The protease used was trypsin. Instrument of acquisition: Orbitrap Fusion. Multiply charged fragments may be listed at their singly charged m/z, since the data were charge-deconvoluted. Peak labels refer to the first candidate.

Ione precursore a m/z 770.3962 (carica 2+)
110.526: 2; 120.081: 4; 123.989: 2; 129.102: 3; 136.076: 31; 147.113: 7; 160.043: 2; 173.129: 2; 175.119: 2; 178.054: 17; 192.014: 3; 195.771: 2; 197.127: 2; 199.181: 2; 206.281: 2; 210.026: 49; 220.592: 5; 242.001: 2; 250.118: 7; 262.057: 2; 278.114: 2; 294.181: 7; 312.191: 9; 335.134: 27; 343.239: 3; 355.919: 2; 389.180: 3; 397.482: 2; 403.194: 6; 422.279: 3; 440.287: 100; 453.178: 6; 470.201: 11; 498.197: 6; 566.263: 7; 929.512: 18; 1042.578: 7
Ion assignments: 147.113 y1 +K; 343.239 y3 +PV; 440.287 y4 +P; 929.512 y9; 1042.578 y10 +I; 335.134 b3 +YGN; 498.197 b4 +Y; 129.102 y1-H2O; 422.279 y4-H2O; 470.201 a4; 197.127 internal VP; 250.118 internal NY-CO; 278.114 internal NY; 294.181 internal VPP; 120.081 imm F; 136.076 imm Y
Peptide: YGNYIGGEFVPPVK
Reliability: 0.90
PTMs: none | Calculated mass: 1538.7769 Da | Matched intensity: 64% | Bond coverage: 6 of 13 | Neutral mass: 1538.778 Da